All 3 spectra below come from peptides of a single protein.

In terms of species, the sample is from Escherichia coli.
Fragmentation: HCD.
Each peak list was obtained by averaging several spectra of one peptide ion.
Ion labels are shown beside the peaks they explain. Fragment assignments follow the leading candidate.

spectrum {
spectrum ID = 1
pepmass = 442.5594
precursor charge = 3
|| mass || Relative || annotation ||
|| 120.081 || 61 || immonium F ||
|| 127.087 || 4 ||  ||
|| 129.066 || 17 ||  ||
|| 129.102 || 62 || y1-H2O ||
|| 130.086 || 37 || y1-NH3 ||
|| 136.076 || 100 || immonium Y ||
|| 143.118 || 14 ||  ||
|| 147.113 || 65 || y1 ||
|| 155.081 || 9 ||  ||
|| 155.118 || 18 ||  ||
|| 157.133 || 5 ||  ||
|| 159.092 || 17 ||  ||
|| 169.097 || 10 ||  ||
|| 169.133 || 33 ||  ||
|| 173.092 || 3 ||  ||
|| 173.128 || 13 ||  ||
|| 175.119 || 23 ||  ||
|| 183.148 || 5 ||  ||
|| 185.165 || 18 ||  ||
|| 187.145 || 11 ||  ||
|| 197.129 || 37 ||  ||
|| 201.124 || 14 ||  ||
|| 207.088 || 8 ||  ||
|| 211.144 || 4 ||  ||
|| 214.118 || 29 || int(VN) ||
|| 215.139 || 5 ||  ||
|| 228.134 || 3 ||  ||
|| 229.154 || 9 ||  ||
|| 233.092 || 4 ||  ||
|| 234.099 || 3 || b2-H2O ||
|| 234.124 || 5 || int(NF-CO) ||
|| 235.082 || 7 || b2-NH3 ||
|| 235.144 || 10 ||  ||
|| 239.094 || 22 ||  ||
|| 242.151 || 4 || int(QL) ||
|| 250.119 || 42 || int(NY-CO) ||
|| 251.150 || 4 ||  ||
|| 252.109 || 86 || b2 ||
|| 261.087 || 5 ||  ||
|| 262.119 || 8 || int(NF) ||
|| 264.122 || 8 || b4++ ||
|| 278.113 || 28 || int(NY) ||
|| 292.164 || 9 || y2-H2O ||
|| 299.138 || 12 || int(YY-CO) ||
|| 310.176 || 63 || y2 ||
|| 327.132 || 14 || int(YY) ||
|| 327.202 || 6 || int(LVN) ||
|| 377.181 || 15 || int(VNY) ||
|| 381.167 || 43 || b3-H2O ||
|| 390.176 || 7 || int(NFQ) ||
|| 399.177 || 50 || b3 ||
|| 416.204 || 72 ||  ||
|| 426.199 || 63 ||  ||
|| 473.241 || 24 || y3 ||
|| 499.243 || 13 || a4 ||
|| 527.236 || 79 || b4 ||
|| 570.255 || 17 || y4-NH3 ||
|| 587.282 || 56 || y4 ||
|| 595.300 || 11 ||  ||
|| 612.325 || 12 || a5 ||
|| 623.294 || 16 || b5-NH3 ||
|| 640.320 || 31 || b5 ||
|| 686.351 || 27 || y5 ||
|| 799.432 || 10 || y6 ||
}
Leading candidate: HNFQLVNYYK - 0.99

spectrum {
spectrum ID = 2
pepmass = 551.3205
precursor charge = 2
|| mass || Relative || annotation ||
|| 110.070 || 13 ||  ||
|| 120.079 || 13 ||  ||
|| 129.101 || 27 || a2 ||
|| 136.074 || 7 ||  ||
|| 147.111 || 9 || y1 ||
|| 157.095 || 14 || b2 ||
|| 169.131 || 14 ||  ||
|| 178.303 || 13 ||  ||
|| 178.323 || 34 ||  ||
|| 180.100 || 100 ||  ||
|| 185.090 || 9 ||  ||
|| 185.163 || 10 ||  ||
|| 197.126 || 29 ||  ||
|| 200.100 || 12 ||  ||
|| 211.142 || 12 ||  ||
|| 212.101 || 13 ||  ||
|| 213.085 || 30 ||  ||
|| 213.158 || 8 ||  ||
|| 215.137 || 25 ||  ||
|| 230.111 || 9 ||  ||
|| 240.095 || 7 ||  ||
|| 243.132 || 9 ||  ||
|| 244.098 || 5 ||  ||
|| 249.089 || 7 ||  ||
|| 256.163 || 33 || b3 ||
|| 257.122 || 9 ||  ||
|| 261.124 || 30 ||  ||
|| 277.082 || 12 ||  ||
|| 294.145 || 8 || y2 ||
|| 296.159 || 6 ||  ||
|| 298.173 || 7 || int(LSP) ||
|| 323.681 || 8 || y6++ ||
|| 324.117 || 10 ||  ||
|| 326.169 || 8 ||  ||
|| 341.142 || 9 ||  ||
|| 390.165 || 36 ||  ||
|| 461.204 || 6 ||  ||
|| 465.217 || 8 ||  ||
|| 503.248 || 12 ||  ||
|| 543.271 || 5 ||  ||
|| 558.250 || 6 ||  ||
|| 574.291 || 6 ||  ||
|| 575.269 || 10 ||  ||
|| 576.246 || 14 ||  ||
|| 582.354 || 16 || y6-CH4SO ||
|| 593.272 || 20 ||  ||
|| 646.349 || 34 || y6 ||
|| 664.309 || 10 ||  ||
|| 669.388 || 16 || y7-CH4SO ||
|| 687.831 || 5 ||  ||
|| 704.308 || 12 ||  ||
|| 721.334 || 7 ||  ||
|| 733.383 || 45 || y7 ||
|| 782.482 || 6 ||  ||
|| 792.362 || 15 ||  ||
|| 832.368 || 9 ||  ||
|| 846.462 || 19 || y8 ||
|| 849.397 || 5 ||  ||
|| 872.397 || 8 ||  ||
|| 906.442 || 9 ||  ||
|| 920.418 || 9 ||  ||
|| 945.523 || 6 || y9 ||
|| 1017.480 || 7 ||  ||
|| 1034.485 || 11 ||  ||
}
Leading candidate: GVVLSPAALM[Oxidation]K - 0.99

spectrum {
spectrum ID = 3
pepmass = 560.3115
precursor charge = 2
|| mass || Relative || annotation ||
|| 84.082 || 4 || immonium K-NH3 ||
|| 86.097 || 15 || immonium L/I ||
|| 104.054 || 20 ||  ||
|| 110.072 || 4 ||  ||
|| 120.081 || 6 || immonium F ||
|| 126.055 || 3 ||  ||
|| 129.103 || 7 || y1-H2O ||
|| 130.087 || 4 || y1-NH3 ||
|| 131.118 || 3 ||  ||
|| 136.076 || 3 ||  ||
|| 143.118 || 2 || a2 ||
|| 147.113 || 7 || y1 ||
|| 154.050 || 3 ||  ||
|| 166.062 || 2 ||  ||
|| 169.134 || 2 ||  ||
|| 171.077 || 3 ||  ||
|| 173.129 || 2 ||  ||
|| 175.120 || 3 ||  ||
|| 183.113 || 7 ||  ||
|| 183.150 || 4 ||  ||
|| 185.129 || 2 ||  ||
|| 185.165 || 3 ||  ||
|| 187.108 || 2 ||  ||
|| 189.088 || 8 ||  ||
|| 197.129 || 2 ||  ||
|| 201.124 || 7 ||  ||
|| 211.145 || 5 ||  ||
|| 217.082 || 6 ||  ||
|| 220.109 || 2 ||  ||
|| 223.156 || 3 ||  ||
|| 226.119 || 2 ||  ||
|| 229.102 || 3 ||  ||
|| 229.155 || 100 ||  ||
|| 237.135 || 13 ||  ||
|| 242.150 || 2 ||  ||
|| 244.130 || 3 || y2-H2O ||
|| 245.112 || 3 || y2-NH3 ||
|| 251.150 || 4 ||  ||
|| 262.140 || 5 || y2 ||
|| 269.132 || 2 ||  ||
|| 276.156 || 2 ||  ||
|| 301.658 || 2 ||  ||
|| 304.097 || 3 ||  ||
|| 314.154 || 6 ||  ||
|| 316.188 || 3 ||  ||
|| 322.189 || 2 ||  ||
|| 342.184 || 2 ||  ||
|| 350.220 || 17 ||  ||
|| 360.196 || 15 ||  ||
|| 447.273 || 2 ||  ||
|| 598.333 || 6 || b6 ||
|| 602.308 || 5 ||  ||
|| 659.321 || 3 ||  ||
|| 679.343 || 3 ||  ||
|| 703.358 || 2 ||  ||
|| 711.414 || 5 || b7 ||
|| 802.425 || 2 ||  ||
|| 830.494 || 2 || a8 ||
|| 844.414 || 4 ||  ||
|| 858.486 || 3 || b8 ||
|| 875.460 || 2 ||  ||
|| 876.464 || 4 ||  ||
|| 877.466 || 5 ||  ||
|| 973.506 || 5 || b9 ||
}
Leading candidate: GLRVGDLFDK - 0.99

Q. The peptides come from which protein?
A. Adenylosuccinate synthetase (purA, P0A7D4).

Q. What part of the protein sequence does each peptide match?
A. GVVLSPAALMK (72-82), GLRVGDLFDK (146-155), HNFQLVNYYK (169-178).

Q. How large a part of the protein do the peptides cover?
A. That is 31 of 432 residues, so 7%.